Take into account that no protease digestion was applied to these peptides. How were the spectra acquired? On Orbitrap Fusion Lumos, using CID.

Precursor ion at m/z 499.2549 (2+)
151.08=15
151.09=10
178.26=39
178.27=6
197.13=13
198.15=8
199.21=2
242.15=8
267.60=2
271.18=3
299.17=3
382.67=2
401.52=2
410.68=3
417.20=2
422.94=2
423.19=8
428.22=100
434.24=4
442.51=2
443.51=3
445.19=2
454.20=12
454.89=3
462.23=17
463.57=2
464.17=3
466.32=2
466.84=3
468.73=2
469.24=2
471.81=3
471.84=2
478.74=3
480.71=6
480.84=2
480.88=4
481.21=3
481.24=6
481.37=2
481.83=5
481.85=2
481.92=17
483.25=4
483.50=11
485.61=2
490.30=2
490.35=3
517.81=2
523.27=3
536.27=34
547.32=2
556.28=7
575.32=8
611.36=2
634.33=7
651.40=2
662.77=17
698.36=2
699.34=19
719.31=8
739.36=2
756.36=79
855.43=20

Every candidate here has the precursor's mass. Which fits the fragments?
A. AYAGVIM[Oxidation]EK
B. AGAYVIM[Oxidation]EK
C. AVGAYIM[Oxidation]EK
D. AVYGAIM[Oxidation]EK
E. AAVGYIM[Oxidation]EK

AAVGYIM[Oxidation]EK, listed as E. b and y ions matched in the spectrum: 4 for A, 4 for B, 6 for C, 4 for D and 10 for E.

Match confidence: 0.99
Ion assignments: {"423.19": "y3", "536.27": "y4", "699.34": "y5", "756.36": "y6", "855.43": "y7", "428.22": "y7²⁺", "242.15": "b3", "299.17": "b4", "462.23": "b5", "575.32": "b6", "271.18": "a4", "434.24": "a5"}